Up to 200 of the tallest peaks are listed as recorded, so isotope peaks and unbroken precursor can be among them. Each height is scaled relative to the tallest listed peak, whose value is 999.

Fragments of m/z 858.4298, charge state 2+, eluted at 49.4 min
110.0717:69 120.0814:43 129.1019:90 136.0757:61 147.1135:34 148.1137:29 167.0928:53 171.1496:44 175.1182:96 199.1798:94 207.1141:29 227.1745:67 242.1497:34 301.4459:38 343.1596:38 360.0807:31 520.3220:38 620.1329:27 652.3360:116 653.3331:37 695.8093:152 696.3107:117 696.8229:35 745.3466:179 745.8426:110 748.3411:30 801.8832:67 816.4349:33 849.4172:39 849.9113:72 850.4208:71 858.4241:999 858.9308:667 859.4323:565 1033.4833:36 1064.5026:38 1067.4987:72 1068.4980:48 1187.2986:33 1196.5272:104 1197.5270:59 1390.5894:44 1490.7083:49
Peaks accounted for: {"175.1182": "y1 +R", "652.3360": "y5", "1067.4987": "y8 +NWD", "1196.5272": "y9 +E", "1390.5894": "y10 +H(cam)", "695.8093": "y10++", "745.3466": "y11++ +V", "801.8832": "y12++ +I", "227.1745": "b2 +II", "520.3220": "b4 +VH(cam)", "1064.5026": "b8", "199.1798": "a2", "849.4172": "precursor-H2O++", "849.9113": "precursor-NH3++", "858.4241": "precursor++", "110.0717": "imm(H)", "136.0757": "imm(Y)", "653.3331": "y5 isotope", "696.3107": "y10++ isotope", "745.8426": "y11++ isotope", "858.9308": "precursor++ isotope", "859.4323": "precursor++ 2nd isotope", "1068.4980": "y8 isotope", "1197.5270": "y9 isotope"}
Best candidate: IIVH(cam)ENWDSYNIR
ID confidence: 90%
Chemical formula: C77H114N22O23 | Precursor mass error: +1.4 ppm | Cleavages seen: 7 of 12 | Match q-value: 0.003 | Protein: pancreatic elastase II (ela2, F1Q5I4)

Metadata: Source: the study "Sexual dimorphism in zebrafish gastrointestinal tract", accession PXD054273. This one is from Danio rerio. Experimental condition: material: gastrointestinal tract. The digest was prepared with trypsin. Peptides were fragmented with HCD and the spectra were recorded on Q Exactive HF.